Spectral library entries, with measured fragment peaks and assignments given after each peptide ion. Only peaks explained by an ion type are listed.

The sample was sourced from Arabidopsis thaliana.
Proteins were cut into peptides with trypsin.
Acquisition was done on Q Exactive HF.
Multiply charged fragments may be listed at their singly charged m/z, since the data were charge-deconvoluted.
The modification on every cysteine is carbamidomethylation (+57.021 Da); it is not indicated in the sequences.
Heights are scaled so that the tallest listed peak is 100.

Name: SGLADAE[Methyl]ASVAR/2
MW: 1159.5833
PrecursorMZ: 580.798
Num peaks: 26
86.10 100 immonium L/I
143.12 5 GL-CO internal
145.06 8 b2
157.13 6 LA-CO internal
171.11 5 GL internal
175.12 12 y1
185.13 7 LA internal
230.15 4 a3
242.15 4 GLA internal
246.16 9 y2
258.14 78 b3
300.16 5 LAD internal
301.19 6 a4
329.18 15 b4
345.22 4 y3
416.21 4 a5
426.20 9 b5-H2O
432.26 21 y4
444.21 7 b5
497.24 4 b6-H2O
503.29 43 y5
571.79 4 precursor-H2O++
646.35 48 y6
717.39 60 y7
832.42 99 y8
903.45 96 y9
Est. probability: 0.90